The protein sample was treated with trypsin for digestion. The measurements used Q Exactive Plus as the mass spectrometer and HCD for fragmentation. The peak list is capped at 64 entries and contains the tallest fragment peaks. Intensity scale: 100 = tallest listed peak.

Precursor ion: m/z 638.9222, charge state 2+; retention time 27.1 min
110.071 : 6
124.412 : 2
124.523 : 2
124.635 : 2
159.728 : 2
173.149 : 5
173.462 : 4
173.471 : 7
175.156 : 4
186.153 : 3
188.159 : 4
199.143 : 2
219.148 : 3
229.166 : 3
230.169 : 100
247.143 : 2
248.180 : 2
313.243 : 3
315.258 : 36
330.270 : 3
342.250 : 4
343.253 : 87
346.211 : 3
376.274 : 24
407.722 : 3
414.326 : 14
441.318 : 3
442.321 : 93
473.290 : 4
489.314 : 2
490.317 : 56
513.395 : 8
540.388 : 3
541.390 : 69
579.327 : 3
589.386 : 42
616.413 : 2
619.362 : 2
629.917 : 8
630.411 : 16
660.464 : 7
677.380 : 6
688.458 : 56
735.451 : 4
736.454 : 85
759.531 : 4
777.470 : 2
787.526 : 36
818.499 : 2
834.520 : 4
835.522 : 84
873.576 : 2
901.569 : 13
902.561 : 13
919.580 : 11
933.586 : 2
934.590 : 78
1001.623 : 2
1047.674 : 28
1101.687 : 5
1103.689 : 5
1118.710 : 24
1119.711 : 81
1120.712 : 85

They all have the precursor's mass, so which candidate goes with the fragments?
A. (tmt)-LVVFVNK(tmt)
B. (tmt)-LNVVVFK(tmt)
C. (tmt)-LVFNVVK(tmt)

A: (tmt)-LVVFVNK(tmt). b and y ions matched: 12 for A, 4 for B and 8 for C.

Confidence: 0.99
Peak assignments: 199.143 -> VV internal; 219.148 -> VF-CO internal; 230.169 -> cleaved tag; 247.143 -> VF internal; 315.258 -> a1; 343.253 -> b1; 346.211 -> VVF internal; 376.274 -> y1; 414.326 -> a2; 442.321 -> b2; 473.290 -> y2-NH3; 490.317 -> y2; 513.395 -> a3; 541.390 -> b3; 589.386 -> y3; 629.917 -> parent-H2O++; 630.411 -> parent-NH3++; 660.464 -> a4; 688.458 -> b4; 736.454 -> y4; 759.531 -> a5; 787.526 -> b5; 818.499 -> y5-NH3; 835.522 -> y5; 873.576 -> a6; 901.569 -> b6; 934.590 -> y6